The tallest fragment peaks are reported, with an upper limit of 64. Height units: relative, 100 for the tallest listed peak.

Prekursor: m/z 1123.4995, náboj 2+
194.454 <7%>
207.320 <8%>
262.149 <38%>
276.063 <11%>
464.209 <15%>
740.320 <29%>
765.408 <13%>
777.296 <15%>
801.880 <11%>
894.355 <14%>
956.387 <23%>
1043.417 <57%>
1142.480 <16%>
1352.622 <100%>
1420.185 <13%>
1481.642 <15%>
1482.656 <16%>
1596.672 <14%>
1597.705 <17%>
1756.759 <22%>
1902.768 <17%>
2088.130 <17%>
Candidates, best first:
  GVLGYC(+57.02)DEPLVSTDFESDSR - very likely, 90%
Modifications: carbamidomethylation on C6
Elemental formula: C95H144N24O37S
Calculated mass: 2244.9845 Da
Precursor error: -0.0 ppm
Intensity explained: 80%
Backbone bonds with an ion: 10 of 19
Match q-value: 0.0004
Observed mass: 2244.984 Da
Order not fixed by the main ion series: G1-Y5, P9-L10, T13-D14, F15-E16, S17-D18, S19-R20
Fragment matches: y2+ = 262.149; internal-C(+57.02)D = 276.063; y4+ = 464.209; y6+ = 740.320; b8+ = 894.355; y8+ = 956.387; y9+ = 1043.417; y10+ = 1142.480; y12+ = 1352.622; y13+ = 1481.642; y13+ isotope = 1482.656; y14+ = 1596.672; y15+ = 1756.759; y16-NH3+ = 1902.768

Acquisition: The sample: organism: bacterioplankton community (unclassified bacteria); material: seawater, 0.2-3 µm filter fraction (free-living bacteria); setting: coastal North Sea, 1 m depth, spring phytoplankton bloom; time: sampling day 7; time of day: 9 pm (late); fraction: gel slice 19. Digestion protease: trypsin. Precursors were fragmented using HCD; instrument: Q Exactive.